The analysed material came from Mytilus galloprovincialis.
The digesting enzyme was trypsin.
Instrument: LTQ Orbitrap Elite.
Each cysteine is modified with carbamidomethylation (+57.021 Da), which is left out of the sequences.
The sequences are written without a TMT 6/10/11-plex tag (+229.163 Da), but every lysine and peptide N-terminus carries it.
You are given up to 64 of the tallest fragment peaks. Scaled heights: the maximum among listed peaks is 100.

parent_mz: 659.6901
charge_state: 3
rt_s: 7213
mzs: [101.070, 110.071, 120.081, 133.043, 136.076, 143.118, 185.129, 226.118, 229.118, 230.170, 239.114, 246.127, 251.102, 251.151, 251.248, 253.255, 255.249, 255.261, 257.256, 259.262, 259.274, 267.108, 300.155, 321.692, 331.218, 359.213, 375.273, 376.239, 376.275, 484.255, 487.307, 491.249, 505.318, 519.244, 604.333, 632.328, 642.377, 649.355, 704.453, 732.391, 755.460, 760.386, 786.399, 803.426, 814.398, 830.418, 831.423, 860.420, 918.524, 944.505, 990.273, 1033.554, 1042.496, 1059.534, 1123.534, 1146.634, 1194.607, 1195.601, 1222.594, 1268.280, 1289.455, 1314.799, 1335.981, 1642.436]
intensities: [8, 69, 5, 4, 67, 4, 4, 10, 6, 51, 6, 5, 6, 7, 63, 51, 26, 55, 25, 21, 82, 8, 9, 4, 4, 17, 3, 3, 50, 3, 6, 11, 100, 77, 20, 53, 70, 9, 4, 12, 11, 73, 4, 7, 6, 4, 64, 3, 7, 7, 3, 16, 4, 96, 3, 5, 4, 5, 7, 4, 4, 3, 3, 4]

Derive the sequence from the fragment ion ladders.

The precursor ion (m/z 659.6901, charge 3+) has a neutral mass of 1976.048 Da.

y-ion ladder, read starting at the C-terminus, from H2O plus a proton (19.018):
y1 376.275: +357.257 = K(+229.16)
y2 505.318: +129.043 = E
y3 642.377: +137.059 = H
y4 755.460: +113.083 = L/I
y5 918.524: +163.064 = Y
y6 1033.554: +115.030 = D
y7 1146.634: +113.080 = L/I
Beyond the last y ion, up to the whole peptide (MH+): 830.42 = residues left unassigned

With a proton (1.007) as the starting point, the b ladder from the N-terminus reads:
b1 359.213: +358.206 = E with the terminal +229.16
b2 519.244: +160.031 = C(+57.02)
b3 632.328: +113.084 = L/I
b4 760.386: +128.058 = Q
b5 831.423: +71.037 = A
b6 944.505: +113.082 = L/I
b7 1059.534: +115.029 = D
b8 1222.594: +163.060 = Y

Result: ECLQALDYLHEK, 1976.044 Da (calculated). These steps cannot tell L from I.

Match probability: 99%
Peak labels: 101.07 -> imm. Q | 110.07 -> imm. H | 133.04 -> imm. C(cam) | 136.08 -> imm. Y | 185.13 -> internal AL | 229.12 -> internal LD | 230.17 -> cleaved tag | 239.11 -> internal HE-CO | 251.15 -> internal LH | 267.11 -> internal HE | 300.16 -> internal ALD | 321.69 -> y3++ | 331.22 -> a1 | 359.21 -> b1 | 376.28 -> y1 | 487.31 -> y2-H2O | 491.25 -> a2 | 505.32 -> y2 | 519.24 -> b2 | 604.33 -> a3 | 632.33 -> b3 | 642.38 -> y3 | 732.39 -> a4 | 755.46 -> y4 | 760.39 -> b4 | 803.43 -> a5 | 814.40 -> b5-NH3 | 831.42 -> b5 | 918.52 -> y5 | 944.51 -> b6 | 1033.55 -> y6 | 1059.53 -> b7 | 1146.63 -> y7 | 1194.61 -> a8 | 1195.60 -> a8 isotope | 1222.59 -> b8